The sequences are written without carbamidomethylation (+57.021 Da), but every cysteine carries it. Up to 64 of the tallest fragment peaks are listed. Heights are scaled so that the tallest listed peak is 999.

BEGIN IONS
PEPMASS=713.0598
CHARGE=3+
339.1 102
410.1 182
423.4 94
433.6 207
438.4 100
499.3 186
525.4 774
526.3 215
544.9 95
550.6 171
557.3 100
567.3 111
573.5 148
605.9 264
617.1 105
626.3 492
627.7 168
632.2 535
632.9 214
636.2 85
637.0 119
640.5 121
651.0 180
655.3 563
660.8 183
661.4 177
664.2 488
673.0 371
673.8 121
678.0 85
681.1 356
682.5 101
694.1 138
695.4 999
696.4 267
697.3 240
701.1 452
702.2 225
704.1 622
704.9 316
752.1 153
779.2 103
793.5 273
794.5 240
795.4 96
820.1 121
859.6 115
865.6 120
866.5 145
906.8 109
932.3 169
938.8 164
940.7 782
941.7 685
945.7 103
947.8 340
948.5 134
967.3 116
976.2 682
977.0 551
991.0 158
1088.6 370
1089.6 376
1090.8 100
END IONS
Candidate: GVSPAGKPVPPTPSPAPTPPASK (high, 90%)
PTMs: none
Calculated monoisotopic mass: 2136.1579 Da
Mass error: -0.2 ppm
Bond coverage: 6 of 22
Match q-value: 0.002
Organism: Ceratopteris richardii
Measured neutral mass: 2136.158 Da
Order not fixed by the main ion series: G1-V2, P4-V9, P10-T12, P13-S14, P15-T18, P19-K23
Matched peaks: 499.3 y5, 525.4 y11^2+, 544.9 b12^2+, 632.2 y20^3+, 637.0 b14^2+, 673.0 y14^2+, 793.5 b9, 820.1 b18^2+, 859.6 b19-H2O^2+, 865.6 y9, 947.8 y20^2+, 991.0 y21^2+, 1088.6 b12

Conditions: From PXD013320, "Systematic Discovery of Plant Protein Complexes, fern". Biological source: Ceratopteris richardii. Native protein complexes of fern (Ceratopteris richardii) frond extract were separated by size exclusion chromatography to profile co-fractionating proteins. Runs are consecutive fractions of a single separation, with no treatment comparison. Sample conditions: run type: fraction series; material: frond extract; extract: native extract, size exclusion chromatography. Cleaved with trypsin. Spectra from Orbitrap Fusion. Fragment m/z values are accurate only to about 0.5.